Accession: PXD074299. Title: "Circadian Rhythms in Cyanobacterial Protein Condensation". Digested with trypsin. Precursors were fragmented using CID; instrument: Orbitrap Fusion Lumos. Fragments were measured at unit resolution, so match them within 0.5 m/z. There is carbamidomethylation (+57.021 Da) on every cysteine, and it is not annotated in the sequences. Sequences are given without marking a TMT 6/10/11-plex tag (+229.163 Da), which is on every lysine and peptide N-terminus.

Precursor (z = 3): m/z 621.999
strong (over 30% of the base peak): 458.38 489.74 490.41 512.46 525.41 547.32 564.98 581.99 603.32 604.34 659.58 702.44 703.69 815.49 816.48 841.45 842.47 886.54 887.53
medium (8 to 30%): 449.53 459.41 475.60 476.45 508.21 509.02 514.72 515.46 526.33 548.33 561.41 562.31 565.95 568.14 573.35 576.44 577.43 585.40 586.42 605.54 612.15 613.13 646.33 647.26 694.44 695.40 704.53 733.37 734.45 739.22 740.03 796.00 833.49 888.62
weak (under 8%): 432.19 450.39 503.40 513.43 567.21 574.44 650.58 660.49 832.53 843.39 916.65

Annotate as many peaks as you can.
432.19 is b2; 458.38 is y4; 459.41 is y4 13C; 489.74 is b6^2; 503.40 is y9-H2O^2; 512.46 is y9^2; 525.41 is b7^2; 547.32 is b3; 548.33 is b3 13C; 573.35 is y5; 574.44 is y5 13C; 581.99 is b8^2; 646.33 is b9^2; 659.58 is y11^2; 694.44 is b4; 695.40 is b4 13C; 702.44 is y6; 796.00 is b12^2; 815.49 is y7; 816.48 is y7 13C; 841.45 is b5; 842.47 is b5 13C; 886.54 is y8; 887.53 is y8 13C

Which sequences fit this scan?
{"TTDFFHALEDALVR": "confident, 99%"}

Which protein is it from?
Nuclease SbcCD subunit D (Synpcc7942_1252, Q31NT7), residues 23 to 36 (other genes whose proteins hold it: 1).

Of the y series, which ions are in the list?
y4, y5, y6, y7, y8, y9 and y11.

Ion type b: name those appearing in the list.
b2, b3, b4, b5, b6, b7, b8, b9 and b12.

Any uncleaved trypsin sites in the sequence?
No site was missed.